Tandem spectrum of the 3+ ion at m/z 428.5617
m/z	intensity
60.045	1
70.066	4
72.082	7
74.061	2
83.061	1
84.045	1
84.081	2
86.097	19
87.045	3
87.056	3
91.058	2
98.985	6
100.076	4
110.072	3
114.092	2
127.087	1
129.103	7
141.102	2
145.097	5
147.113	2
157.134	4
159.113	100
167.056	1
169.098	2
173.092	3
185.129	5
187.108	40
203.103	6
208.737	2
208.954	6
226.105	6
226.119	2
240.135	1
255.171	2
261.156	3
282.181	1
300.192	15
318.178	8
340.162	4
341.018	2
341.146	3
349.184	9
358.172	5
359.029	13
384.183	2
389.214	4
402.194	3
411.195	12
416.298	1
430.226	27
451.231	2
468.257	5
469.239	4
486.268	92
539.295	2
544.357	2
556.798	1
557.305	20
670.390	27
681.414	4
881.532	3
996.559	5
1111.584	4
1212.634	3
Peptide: ATDDSLHQLRK
Match probability: 90%
PTMs: none | Calculated mass: 1282.6630 Da | Precursor error: +0.2 ppm | Bond coverage: 8 of 10 | Source protein: Squalene monooxygenase (SQLE, Q14534) | Residues: 479-489 | Protein's organism: Homo sapiens | Precursor neutral mass: 1282.663 Da
Fragment ions:
60.045	1	Imm-S
70.066	4	n/a
72.082	7	n/a
74.061	2	y1++
83.061	1	n/a
84.045	1	Imm-Q-NH3
84.081	2	Imm-K-NH3
86.097	19	Imm-L/I
87.045	3	n/a
87.056	3	n/a
91.058	2	n/a
98.985	6	n/a
100.076	4	n/a
110.072	3	Imm-H
114.092	2	n/a
127.087	1	n/a
129.103	7	y1-H2O
141.102	2	n/a
145.097	5	a2
147.113	2	y1
157.134	4	n/a
159.113	100	n/a
167.056	1	n/a
169.098	2	n/a
173.092	3	b2
185.129	5	n/a
187.108	40	n/a
203.103	6	n/a
208.737	2	n/a
208.954	6	n/a
226.105	6	n/a
226.119	2	n/a
240.135	1	n/a
255.171	2	n/a
261.156	3	n/a
282.181	1	n/a
300.192	15	n/a
318.178	8	n/a
340.162	4	n/a
341.018	2	n/a
341.146	3	n/a
349.184	9	n/a
358.172	5	n/a
359.029	13	n/a
384.183	2	n/a
389.214	4	n/a
402.194	3	n/a
411.195	12	n/a
416.298	1	y3
430.226	27	n/a
451.231	2	n/a
468.257	5	n/a
469.239	4	n/a
486.268	92	n/a
539.295	2	n/a
544.357	2	y4
556.798	1	n/a
557.305	20	n/a
670.390	27	n/a
681.414	4	y5
881.532	3	y7
996.559	5	y8
1111.584	4	y9
1212.634	3	y10

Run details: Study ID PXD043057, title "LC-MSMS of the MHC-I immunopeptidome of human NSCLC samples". Organism(s): Homo sapiens. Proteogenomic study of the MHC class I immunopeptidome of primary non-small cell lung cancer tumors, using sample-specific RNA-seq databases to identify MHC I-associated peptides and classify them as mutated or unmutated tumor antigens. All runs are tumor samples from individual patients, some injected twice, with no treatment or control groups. Conditions of this sample: material: lung tumor tissue; clinical group: non-small cell lung carcinoma; extract: MHC class I immunoprecipitation (W6/32), eluted peptides. The experiment did not involve protease digestion of the sample. The mass spectrometer was orbitrap.